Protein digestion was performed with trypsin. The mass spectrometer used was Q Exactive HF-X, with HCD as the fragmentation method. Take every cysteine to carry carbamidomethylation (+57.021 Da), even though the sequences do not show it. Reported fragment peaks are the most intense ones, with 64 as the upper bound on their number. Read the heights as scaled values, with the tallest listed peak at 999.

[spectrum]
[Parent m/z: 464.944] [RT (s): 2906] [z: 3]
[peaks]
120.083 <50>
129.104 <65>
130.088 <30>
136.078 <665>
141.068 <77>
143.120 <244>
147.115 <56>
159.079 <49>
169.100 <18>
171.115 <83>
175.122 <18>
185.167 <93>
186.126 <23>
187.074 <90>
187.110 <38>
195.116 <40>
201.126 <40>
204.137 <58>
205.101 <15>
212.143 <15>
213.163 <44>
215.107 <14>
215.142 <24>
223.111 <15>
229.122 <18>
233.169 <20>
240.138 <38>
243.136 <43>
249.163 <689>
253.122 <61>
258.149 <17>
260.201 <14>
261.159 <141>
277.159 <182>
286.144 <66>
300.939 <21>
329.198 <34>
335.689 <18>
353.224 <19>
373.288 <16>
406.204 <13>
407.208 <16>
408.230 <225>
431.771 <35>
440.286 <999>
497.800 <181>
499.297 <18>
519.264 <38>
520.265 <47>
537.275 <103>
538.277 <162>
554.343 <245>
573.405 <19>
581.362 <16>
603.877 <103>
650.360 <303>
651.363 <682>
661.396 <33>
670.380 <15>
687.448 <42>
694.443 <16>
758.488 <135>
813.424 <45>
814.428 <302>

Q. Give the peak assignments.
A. 175.122: y(1), 329.198: y(3), 440.286: y(8)^2, 497.800: y(9)^2, 554.343: y(10)^2, 603.877: y(11)^2, 661.396: y(12)^2, 187.074: b(2), 286.144: b(3), 581.362: y(5)-NH3, 694.443: y(6)-NH3, 431.771: y(8)-NH3^2, 159.079: a(2), 258.149: a(3)

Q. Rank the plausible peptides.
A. {"ADVLDPALLRPGR": "confident, 99%"}
Likely co-fragmented peptide: LYLEFGGK [z=2] - 147.115: y(1), 204.137: y(2), 261.159: y(3), 277.159: b(2), 408.230: y(4), 537.275: y(5), 650.360: y(6), 813.424: y(7)